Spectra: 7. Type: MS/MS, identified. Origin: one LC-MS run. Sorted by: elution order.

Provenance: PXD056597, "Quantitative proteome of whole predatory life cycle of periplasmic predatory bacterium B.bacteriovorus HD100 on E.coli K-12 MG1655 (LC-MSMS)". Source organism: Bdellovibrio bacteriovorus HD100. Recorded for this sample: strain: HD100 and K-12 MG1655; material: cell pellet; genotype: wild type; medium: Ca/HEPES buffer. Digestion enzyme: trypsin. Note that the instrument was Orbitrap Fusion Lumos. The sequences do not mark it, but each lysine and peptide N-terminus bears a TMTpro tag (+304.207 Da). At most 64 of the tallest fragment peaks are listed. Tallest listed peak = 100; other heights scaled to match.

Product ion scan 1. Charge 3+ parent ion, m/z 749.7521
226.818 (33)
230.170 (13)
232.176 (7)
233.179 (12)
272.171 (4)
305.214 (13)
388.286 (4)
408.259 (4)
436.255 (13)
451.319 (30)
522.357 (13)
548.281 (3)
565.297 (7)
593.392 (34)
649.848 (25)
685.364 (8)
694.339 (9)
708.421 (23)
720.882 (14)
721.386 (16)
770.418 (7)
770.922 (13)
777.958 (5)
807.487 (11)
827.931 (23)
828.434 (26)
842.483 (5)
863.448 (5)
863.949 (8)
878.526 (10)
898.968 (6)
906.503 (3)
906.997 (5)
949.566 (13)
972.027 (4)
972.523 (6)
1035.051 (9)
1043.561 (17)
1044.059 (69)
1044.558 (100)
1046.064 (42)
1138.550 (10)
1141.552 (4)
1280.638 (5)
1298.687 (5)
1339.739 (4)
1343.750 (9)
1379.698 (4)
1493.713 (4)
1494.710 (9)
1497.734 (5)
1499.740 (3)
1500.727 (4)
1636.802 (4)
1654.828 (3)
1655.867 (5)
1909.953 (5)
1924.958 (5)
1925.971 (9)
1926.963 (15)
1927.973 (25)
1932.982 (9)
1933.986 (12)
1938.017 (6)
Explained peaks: 451.319: y1 +K, 522.357: y2 +A, 593.392: y3 +A, 708.421: y4 +D, 807.487: y5 +V, 878.526: y6 +A, 949.566: y7 +A, 906.503: y12²⁺, 436.255: b1 +M, 565.297: b2 +E, 694.339: b3 +E, 1298.687: b6 +GKD, 649.848: b6²⁺, 685.364: b7²⁺ +A, 720.882: b8²⁺ +A, 770.418: b9²⁺ +V, 827.931: b10²⁺ +D, 863.448: b11²⁺ +A, 898.968: b12²⁺ +A, 408.259: a1, 305.214: tag ion, 721.386: b8²⁺+i, 770.922: b9²⁺+i, 828.434: b10²⁺+i, 863.949: b11²⁺+i, 906.997: y12²⁺+i
Potential peptides: {"MEEGKDAAVDAAK": 0.99}
Precursor error: -2.4 ppm | Matched intensity: 41% | Cleavages seen: 10 of 12 | Protein match: Late embryogenesis abundant protein (Bd1615, Q6MML2)

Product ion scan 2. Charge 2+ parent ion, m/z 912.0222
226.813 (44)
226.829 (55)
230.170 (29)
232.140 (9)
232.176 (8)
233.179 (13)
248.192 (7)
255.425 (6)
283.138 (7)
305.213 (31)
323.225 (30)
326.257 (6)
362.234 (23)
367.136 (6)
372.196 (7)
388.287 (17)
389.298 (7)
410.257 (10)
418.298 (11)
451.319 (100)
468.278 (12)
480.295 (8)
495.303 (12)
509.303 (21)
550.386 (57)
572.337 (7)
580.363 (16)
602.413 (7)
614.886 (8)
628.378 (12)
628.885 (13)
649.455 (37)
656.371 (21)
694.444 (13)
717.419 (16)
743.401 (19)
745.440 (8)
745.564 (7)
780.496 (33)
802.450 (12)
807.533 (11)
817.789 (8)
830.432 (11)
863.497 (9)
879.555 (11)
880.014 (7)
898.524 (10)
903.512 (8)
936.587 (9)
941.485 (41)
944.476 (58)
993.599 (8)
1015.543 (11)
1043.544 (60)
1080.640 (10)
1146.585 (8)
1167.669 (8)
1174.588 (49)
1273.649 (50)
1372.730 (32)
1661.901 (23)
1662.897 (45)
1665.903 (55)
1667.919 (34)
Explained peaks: 451.319: y1 +K, 550.386: y2 +V, 649.455: y3 +V, 780.496: y4 +M, 879.555: y5 +V, 993.599: y6 +N, 1080.640: y7 +S, 1167.669: y8 +S, 362.234: b1 +G, 509.303: b2 +F, 656.371: b3 +F, 743.401: b4 +S, 830.432: b5 +S, 944.476: b6 +N, 1043.544: b7 +V, 1174.588: b8 +M, 1273.649: b9 +V, 1372.730: b10 +V, 628.378: a3, 1015.543: a7, 1146.585: a8, 903.512: precursor-NH3²⁺, 305.213: tag ion
Potential peptides: {"GFFSSNVMVVK": 0.99}
Precursor error: -0.5 ppm | Matched intensity: 51% | Cleavages seen: 10 of 10 | Protein match: Uncharacterized protein (Bd0857, Q6MPJ6)

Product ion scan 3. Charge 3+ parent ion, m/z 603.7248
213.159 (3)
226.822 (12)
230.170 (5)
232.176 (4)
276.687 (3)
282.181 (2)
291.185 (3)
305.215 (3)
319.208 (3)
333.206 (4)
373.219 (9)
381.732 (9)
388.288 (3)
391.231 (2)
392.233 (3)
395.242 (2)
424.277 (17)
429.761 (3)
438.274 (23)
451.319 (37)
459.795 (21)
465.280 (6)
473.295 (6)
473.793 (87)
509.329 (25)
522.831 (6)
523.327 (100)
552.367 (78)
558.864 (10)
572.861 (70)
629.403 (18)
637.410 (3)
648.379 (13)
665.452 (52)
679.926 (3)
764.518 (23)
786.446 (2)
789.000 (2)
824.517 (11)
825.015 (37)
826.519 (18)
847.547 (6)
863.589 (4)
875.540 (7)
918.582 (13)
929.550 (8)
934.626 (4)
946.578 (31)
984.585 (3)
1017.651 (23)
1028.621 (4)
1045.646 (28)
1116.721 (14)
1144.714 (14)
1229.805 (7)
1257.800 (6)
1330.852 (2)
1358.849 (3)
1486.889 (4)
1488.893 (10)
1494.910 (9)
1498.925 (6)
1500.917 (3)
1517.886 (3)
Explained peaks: 451.319: y1 +K, 552.367: y2 +T, 276.687: y2²⁺, 665.452: y3 +L, 764.518: y4 +V, 863.589: y5 +V, 934.626: y6 +A, 333.206: b3²⁺ +RGF, 381.732: b4²⁺ +P, 875.540: b5 +L, 438.274: b5²⁺, 946.578: b6 +A, 473.793: b6²⁺, 1045.646: b7 +V, 523.327: b7²⁺, 1144.714: b8 +V, 572.861: b8²⁺, 1257.800: b9 +L, 629.403: b9²⁺, 1358.849: b10 +T, 679.926: b10²⁺, 1330.852: y10-H2O, 648.379: b3-NH3, 373.219: b4-NH3²⁺, 429.761: b5-NH3²⁺, 929.550: b6-NH3, 465.280: b6-NH3²⁺, 1028.621: b7-NH3, 637.410: a3, 847.547: a5, 918.582: a6, 1017.651: a7, 1116.721: a8, 1229.805: a9, 213.159: int(VL), 282.181: int(PLA), 305.215: tag ion
Potential peptides: {"RGFPLAVVLTK": 0.99}
Precursor error: -0.4 ppm | Matched intensity: 76% | Cleavages seen: 8 of 10 | Protein match: Probable GTP-binding protein EngB (engB, Q6MPP2)

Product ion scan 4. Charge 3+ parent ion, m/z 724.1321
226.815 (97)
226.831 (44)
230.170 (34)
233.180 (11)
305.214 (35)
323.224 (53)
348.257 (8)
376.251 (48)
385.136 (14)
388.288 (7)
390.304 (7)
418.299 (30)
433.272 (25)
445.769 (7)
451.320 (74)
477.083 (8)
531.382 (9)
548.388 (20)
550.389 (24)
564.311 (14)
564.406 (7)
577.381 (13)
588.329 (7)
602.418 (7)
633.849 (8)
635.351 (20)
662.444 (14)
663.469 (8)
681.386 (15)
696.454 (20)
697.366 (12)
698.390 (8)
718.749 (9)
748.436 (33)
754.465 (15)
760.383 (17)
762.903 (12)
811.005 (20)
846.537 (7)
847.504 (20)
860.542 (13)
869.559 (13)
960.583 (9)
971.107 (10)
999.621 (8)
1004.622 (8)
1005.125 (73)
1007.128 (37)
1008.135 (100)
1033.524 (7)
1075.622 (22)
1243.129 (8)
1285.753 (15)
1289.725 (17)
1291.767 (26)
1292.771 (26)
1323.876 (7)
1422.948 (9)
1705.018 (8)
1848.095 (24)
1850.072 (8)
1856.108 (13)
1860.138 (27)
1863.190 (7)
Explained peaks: 451.320: y1 +K, 550.389: y2 +V, 663.469: y3 +I, 548.388: y4²⁺ +K, 1323.876: y6 +LD, 662.444: y6²⁺, 1422.948: y7 +V, 869.559: y10²⁺ +MAI, 433.272: b1 +Q, 564.311: b2 +M, 635.351: b3 +A, 748.436: b4 +I, 847.504: b5 +V, 960.583: b6 +L, 1075.622: b7 +D, 754.465: b8²⁺ +K, 811.005: b9²⁺ +I, 860.542: b10²⁺ +V, 305.214: tag ion
Potential peptides: {"QMAIVLDKIVK": 0.99}
Precursor error: +0.2 ppm | Matched intensity: 30% | Cleavages seen: 10 of 10 | Protein match: Protein translocase subunit SecD (secD, Q6MKZ2)

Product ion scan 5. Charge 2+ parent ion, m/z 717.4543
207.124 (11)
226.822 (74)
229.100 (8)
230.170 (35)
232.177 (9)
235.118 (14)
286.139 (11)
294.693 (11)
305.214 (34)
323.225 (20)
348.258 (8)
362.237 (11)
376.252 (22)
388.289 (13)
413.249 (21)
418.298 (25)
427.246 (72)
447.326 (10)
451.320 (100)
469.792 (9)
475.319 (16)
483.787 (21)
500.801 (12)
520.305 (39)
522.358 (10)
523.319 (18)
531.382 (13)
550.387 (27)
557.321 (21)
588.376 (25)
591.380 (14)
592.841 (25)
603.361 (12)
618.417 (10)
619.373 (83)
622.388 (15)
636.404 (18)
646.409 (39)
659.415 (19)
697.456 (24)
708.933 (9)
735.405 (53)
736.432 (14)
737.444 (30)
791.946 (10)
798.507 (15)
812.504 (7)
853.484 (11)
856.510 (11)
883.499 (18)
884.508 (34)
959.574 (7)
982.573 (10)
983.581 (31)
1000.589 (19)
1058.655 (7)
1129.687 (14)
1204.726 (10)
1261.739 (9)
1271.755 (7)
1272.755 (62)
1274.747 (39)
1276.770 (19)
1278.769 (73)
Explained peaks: 451.320: y1 +K, 550.387: y2 +V, 697.456: y3 +F, 798.507: y4 +T, 1058.655: y6 +FL, 376.252: b1 +A, 523.319: b2 +F, 636.404: b3 +L, 737.444: b4 +T, 884.508: b5 +F, 983.581: b6 +V, 348.258: a1, 708.933: precursor-NH3²⁺, 305.214: tag ion
Potential peptides: {"AFLTFVK": 0.99}
Precursor error: +0.1 ppm | Matched intensity: 25% | Cleavages seen: 6 of 6 | Protein match: Ribosomal RNA small subunit methyltransferase A (rsmA, Q6MQ47)
Probable co-eluting peptide: TNVPHIFAIGDIVGQPMLAHK/4 at m/z 717.41, with 520.305: b2, 588.376: y2, 619.373: b3, 659.415: y3, 853.484: b5, 1000.589: y6

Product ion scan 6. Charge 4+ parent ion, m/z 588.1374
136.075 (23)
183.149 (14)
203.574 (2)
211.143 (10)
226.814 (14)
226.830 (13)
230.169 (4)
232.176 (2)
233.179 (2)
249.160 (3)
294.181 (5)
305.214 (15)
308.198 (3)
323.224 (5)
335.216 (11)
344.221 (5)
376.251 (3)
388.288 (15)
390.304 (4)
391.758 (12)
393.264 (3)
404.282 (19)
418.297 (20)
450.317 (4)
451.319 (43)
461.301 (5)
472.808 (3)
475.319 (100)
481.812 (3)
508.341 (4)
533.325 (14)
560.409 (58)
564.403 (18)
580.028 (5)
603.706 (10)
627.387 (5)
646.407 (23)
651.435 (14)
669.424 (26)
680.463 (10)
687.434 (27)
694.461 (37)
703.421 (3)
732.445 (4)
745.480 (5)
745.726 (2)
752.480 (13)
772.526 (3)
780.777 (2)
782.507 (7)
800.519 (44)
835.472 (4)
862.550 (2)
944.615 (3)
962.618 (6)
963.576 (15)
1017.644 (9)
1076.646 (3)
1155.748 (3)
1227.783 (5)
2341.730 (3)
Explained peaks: 451.319: y1 +K, 564.403: y2 +L, 651.435: y3 +S, 752.480: y4 +T, 962.618: y6 +PL, 481.812: y6²⁺, 418.297: b1 +L, 533.325: b2 +D, 646.407: b3 +L, 745.480: b4 +V, 694.461: b7²⁺ +KPL, 944.615: y6-H2O, 472.808: y6-H2O²⁺, 390.304: a1, 308.198: int(PLP), 305.214: tag ion
Potential peptides: {"LDLVKPLPLTSLK": 0.99}
Precursor error: -1.0 ppm | Matched intensity: 30% | Cleavages seen: 9 of 12 | Protein match: Bdellovibrio beta-sandwich domain-containing protein (Bd1369, Q6MN91)

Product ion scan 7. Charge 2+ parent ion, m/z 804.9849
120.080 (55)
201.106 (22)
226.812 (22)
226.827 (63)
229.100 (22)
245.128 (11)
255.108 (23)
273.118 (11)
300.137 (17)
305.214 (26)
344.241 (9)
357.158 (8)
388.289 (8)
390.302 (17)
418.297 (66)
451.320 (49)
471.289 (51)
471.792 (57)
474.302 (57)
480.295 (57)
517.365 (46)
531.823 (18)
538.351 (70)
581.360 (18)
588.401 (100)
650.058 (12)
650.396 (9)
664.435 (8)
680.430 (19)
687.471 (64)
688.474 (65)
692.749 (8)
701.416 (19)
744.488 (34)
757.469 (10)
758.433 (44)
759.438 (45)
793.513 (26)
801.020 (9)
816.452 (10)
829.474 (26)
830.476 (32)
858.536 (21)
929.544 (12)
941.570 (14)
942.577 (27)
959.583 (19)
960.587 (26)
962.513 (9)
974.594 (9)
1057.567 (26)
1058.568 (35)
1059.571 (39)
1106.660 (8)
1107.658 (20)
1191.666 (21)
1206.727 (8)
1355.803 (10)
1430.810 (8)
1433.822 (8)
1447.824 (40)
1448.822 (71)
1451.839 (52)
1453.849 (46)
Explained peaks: 474.302: y4, 816.452: y7 +IND, 929.544: y8 +L, 1191.666: y10 +YV, 418.297: b1 +L, 581.360: b2 +Y, 680.430: b3 +V, 793.513: b4 +L, 390.302: a1, 305.214: tag ion
Potential peptides: {"LYVLINDVSLR": 0.90}
Precursor error: -1.2 ppm | Matched intensity: 15% | Cleavages seen: 5 of 10 | Protein match: Fumarylacetoacetate hydrolase family protein (Bd0294, Q6MR07)
Probable co-eluting peptide: LVAVGNTFVFPMAGYSK/3 at m/z 803.79, with 451.320: y1, 517.365: b2, 538.351: y2, 588.401: b3, 687.471: b4, 701.416: y3, 744.488: b5, 758.433: y4, 829.474: y5, 858.536: b6, 959.583: b7, 1057.567: y7